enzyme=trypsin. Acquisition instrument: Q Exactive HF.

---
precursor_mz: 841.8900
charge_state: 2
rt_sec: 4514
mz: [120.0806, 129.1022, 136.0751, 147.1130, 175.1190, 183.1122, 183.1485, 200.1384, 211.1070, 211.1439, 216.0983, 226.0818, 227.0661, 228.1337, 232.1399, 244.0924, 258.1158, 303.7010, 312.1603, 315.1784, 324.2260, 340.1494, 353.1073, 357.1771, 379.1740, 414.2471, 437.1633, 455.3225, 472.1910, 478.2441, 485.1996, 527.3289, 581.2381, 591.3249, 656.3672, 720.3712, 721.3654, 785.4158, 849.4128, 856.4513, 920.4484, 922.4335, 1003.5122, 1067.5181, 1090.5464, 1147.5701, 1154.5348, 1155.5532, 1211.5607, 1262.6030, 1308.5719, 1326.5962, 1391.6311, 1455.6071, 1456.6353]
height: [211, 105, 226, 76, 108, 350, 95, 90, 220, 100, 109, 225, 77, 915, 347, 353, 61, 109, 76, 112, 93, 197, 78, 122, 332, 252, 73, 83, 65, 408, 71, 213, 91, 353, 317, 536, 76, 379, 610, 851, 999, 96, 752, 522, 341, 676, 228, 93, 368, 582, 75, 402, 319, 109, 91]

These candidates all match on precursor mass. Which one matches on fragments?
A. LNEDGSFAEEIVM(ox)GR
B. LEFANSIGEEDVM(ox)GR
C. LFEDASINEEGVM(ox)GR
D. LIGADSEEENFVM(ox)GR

A, that is, LNEDGSFAEEIVM(ox)GR. Tally of matched b and y ions: 14 for A, 4 for B, 4 for C and 4 for D.

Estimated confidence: 99%
Ion assignments: imm F 120.08, y1 175.12, a2 200.14, b2-NH3 211.11, internal NE-CO 216.10, internal NE-H2O 226.08, b2 228.13, y2 232.14, internal NE 244.09, y3-CH4SO 315.18, b3-NH3 340.15, b3 357.18, y3 379.17, y4-CH4SO 414.25, y4 478.24, y5-CH4SO 527.33, y5 591.32, y6-CH4SO 656.37, y6 720.37, y7-CH4SO 785.42, y7 849.41, y8-CH4SO 856.45, y8 920.45, y9-CH4SO 1003.51, y9 1067.52, y10-CH4SO 1090.55, y11-CH4SO 1147.57, y10 1154.53, y11 1211.56, y12-CH4SO 1262.60, y12-H2O 1308.57, y12 1326.60